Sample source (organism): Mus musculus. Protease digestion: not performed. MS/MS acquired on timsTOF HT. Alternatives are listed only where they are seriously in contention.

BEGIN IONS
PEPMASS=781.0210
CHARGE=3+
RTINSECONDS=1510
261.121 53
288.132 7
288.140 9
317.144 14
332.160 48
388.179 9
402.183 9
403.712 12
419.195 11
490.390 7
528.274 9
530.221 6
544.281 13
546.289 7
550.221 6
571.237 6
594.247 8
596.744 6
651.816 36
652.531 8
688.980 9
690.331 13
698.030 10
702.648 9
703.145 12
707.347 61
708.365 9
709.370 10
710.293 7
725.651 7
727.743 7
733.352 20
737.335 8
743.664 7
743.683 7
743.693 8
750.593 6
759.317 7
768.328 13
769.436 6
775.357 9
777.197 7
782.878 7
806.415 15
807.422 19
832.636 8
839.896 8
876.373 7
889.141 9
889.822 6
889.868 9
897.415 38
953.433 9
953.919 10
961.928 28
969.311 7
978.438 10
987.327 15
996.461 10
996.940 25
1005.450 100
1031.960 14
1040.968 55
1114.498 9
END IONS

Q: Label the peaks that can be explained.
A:
- 317.144: y3
- 388.179: y4
- 544.281: y5
- 707.347: y6
- 806.415: y7
- 403.712: y7(2+)
- 651.816: y12(2+)
- 733.352: y13(2+)
- 782.878: y14(2+)
- 839.896: y15(2+)
- 897.415: y16(2+)
- 961.928: y17(2+)
- 1005.450: y18(2+)
- 1040.968: y19(2+)
- 1114.498: y20(2+)
- 261.121: b2
- 332.160: b3
- 419.195: b4
- 876.373: b8
- 768.328: b14(2+)
- 690.331: y6-17
- 953.433: y17-17(2+)
- 996.461: y18-18(2+)
- 996.940: y18-17(2+)
- 1031.960: y19-18(2+)
- 530.221: b5-18
- 759.317: b14-18(2+)
- 775.357: precursor-17(3+)

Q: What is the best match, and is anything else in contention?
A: (ac)-AFASEDNVYHSSNAVYRAPSN, almost certain, 99%

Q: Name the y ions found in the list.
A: y3, y4, y5, y6, y7, y12, y13, y14, y15, y16, y17, y18, y19 and y20.

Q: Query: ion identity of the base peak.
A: The peak at m/z 1005.450 is the ion y18(2+), which here means the last 18 residues (SEDNVYHSSNAVYRAPSN), charge 2+.

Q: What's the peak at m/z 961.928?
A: m/z 961.928 = y17(2+); the last 17 residues (EDNVYHSSNAVYRAPSN), charge 2+.

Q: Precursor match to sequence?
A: Calculated m/z: 781.0208; error: +0.2 ppm.